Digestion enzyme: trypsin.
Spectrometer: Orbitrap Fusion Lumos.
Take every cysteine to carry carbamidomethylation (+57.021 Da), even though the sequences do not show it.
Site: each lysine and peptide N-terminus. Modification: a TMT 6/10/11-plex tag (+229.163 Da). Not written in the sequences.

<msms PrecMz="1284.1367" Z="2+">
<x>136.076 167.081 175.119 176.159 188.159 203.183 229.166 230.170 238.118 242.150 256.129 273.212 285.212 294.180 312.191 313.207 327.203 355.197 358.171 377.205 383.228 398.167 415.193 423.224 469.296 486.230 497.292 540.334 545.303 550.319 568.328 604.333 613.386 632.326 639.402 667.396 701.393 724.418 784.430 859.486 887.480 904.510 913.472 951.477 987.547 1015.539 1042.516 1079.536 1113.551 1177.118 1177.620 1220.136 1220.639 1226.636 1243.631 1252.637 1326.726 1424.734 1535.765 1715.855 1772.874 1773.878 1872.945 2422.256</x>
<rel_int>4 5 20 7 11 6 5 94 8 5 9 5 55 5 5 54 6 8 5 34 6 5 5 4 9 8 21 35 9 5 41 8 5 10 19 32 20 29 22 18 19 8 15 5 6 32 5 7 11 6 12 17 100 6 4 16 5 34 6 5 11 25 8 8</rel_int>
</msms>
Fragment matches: y1 (175.12), y4 (545.30), y6 (701.39), b1 (377.21), b4 (632.33), b7 (951.48), b8 (1079.54), y3-17 (415.19), y7-64 (784.43), y8-64 (913.47), y9-64 (1042.52), y10-64 (1113.55), y11-64 (1226.64), y13-64 (1424.73), y15-64 (1715.86), y16-64 (1772.87), b3-64 (497.29), b4-64 (568.33), b5-64 (667.40), b6-64 (724.42), b7-64 (887.48), b8-64 (1015.54), b11-64 (1326.73), a4 (604.33), imm(Y) (136.08), tag ion (230.17)
Best candidate: M(ox)PSAVGYQPTLAEEM(ox)GVLQER - 90%
Modifications: oxidation on M1 and oxidation on M15; Formula: C107[13C]4H180N27[15N]O37S2; Precursor mass error: -0.8 ppm; Precursor neutral mass: 2566.259 Da; Order not shown by the fragments: P2-A4, V5-Y7, P9-M15, G16-V17, L18-E20